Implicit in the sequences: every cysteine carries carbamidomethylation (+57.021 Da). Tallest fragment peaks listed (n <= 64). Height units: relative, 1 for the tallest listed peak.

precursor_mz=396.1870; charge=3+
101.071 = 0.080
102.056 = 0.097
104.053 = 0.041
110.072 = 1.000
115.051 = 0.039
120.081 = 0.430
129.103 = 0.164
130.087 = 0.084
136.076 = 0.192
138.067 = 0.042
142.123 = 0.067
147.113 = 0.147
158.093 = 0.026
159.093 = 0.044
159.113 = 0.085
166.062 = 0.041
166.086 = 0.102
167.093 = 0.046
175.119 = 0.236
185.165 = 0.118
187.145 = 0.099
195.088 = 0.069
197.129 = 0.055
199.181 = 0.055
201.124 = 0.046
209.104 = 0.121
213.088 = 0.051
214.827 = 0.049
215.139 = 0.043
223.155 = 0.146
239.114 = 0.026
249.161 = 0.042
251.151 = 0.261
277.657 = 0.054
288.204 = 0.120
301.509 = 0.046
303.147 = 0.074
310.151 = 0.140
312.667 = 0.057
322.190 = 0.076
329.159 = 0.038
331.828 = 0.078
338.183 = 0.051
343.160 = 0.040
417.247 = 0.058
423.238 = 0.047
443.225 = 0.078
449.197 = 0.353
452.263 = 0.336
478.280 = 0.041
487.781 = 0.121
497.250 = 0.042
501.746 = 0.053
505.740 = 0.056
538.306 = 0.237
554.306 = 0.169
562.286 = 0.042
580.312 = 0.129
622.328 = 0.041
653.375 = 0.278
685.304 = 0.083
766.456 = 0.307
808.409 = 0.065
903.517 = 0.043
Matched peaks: no ion series assigned
Interpretation: no confident match

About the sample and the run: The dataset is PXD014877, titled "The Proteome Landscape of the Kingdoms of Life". Automated in-StageTip (PreOmics iST) lysis, reduction and alkylation at 95 °C, trypsin/LysC digestion; eukaryotic peptides fractionated into 8 high-pH reversed-phase fractions; nanoLC on uPAC micropillar columns, label-free DDA on Q Exactive HF-X. Sample conditions: organism: Gallus gallus; fraction: high-pH fraction 7. Proteins were subjected to digestion with trypsin. Fragmentation | HCD.